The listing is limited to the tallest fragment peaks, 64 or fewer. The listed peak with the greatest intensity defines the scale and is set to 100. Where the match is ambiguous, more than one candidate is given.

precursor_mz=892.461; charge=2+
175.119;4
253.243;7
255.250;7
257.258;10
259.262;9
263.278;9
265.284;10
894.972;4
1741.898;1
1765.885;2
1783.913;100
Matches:
- [TMTpro]-AGGIETIANEFSDR - toss-up, 60%
Observed mass: 1782.907 Da
Annotated peaks:
mz,ion
1783.913,precursor
175.119,y1

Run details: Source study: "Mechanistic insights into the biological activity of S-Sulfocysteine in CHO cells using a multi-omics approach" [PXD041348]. The sample was taken from Cricetulus griseus. The sample: run type: fraction series; strain: CHO-K1 GS; material: cells; extract: tryptic peptides, high pH reversed-phase fraction; fraction: fraction 2. Cleavage enzyme: trypsin. MS/MS acquired on timsTOF Pro.